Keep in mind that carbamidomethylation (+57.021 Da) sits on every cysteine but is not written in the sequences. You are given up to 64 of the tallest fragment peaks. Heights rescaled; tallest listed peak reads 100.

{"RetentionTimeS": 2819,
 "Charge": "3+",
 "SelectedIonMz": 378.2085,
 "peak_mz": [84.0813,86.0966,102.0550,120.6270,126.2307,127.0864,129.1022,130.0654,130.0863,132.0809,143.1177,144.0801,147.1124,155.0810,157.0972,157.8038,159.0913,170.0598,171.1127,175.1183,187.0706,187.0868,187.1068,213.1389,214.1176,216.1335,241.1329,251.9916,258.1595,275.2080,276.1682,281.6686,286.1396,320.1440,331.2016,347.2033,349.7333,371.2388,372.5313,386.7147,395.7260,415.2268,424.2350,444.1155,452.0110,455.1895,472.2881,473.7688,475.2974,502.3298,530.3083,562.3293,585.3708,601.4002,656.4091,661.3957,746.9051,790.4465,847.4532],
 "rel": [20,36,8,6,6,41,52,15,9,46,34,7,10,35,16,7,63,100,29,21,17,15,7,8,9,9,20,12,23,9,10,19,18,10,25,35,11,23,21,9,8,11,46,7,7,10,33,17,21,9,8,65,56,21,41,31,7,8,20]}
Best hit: WVGEVSKATR - confident
Modifications: none; Molecular formula: C50H81N15O15; Calculated monoisotopic mass: 1131.6037 Da; Precursor mass error: +0.0 ppm; Intensity explained: 38%; Cleavages seen: 9 of 9; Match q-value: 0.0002; Neutral mass: 1131.604 Da
Peak labels: 84.0813 (imm. K-17), 102.0550 (imm. E), 159.0913 (imm. W), 175.1183 (y1), 258.1595 (a2), 276.1682 (y2), 281.6686 (y5^2), 286.1396 (internal VGE), 331.2016 (y6^2), 347.2033 (y3), 372.5313 (precursor-17^3), 386.7147 (y7-18^2), 395.7260 (y7^2), 415.2268 (y8-18^2), 424.2350 (y8^2), 473.7688 (y9^2), 475.2974 (y4), 562.3293 (y5), 661.3957 (y6), 790.4465 (y7), 847.4532 (y8)

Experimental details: The study's record names Leishmania tarentolae and Trypanosoma cruzi cruzi. Cleaved with trypsin. The measurements were made on Q Exactive.